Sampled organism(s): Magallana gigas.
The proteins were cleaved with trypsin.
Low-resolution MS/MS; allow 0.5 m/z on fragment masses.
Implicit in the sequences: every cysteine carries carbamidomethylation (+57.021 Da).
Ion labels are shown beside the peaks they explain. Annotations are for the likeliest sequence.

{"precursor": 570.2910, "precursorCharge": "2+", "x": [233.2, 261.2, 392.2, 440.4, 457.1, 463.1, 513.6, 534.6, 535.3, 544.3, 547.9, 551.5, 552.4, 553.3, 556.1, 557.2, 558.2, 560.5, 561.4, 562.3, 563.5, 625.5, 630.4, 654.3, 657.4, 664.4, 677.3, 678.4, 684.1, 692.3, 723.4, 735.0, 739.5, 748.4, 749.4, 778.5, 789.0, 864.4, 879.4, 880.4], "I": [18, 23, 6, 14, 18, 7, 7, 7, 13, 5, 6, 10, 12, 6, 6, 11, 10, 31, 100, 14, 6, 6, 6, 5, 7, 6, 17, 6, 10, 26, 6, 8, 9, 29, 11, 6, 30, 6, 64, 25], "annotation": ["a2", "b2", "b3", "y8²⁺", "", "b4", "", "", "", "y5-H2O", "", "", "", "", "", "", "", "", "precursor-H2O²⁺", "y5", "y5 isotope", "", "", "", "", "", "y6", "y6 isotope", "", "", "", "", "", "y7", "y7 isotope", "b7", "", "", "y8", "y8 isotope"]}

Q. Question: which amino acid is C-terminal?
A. Lysine, i.e. K.

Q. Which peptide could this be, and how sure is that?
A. LFMADSLQSK
Estimated probability: 0.99